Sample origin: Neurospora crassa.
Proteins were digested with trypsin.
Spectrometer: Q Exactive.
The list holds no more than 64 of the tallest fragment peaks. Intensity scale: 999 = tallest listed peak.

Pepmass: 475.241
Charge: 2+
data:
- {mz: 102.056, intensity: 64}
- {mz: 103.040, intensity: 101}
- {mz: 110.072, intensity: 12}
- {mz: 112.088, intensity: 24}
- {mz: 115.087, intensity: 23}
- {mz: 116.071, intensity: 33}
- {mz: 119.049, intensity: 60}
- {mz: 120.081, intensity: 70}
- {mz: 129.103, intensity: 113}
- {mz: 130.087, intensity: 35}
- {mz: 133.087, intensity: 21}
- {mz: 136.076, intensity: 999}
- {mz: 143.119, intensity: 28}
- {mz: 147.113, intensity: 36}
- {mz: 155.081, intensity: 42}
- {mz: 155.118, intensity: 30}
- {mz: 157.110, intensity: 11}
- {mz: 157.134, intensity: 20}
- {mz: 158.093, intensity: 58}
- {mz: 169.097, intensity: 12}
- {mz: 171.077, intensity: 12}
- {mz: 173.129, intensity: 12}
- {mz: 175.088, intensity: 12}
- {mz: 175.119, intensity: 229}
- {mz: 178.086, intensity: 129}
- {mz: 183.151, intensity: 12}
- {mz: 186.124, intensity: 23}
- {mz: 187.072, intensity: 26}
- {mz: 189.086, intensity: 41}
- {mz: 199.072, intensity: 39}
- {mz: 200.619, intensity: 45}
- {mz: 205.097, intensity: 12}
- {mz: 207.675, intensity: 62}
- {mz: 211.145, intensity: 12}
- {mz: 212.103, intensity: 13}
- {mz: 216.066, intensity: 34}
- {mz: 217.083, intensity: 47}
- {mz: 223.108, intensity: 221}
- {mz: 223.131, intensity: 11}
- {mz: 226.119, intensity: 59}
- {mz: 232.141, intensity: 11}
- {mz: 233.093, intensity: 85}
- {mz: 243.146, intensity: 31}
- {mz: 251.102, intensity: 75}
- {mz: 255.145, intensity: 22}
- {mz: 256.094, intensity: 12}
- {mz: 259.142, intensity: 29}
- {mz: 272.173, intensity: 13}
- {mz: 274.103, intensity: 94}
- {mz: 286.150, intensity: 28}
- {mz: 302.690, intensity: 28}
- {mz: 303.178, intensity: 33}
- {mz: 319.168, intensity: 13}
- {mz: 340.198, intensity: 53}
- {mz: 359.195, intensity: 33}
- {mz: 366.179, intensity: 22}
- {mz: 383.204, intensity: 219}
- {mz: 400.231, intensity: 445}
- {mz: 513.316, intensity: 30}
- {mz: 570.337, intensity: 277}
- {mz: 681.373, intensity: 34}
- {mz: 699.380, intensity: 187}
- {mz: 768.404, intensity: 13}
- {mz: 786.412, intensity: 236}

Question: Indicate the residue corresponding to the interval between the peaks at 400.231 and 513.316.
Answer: Observed 113.085, residue mass 113.084, matched to leucine or isoleucine (L/I).

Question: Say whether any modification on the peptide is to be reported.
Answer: Nope.

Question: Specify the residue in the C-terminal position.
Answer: R, arginine.

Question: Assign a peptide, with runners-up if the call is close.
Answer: YSEGLPGAR 0.99

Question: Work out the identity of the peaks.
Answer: 175.119 y1; 303.178 y3; 400.231 y4; 200.619 y4 2+; 513.316 y5; 570.337 y6; 699.380 y7; 786.412 y8; 251.102 b2; 157.110 y1-H2O; 158.093 y1-NH3; 286.150 y3-NH3; 383.204 y4-NH3; 681.373 y7-H2O; 768.404 y8-H2O; 233.093 b2-H2O; 223.108 a2; 155.081 internal PG; 183.151 internal LP-CO; 187.072 internal EG; 189.086 internal SE-CO; 199.072 internal SE-H2O; 211.145 internal LP; 217.083 internal SE; 226.119 internal PGA; 256.094 internal SEG-H2O; 274.103 internal SEG; 102.056 E immonium; 112.088 R-NH3 immonium; 136.076 Y immonium

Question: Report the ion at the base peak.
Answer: Ion Y immonium is the peak at m/z 136.076: the immonium ion of tyrosine.

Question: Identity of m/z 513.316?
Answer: The annotation at m/z 513.316 is y5, which stands for the last 5 residues (LPGAR), charge 1+.

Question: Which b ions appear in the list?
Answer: b2.

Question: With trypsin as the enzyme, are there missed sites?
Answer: None present.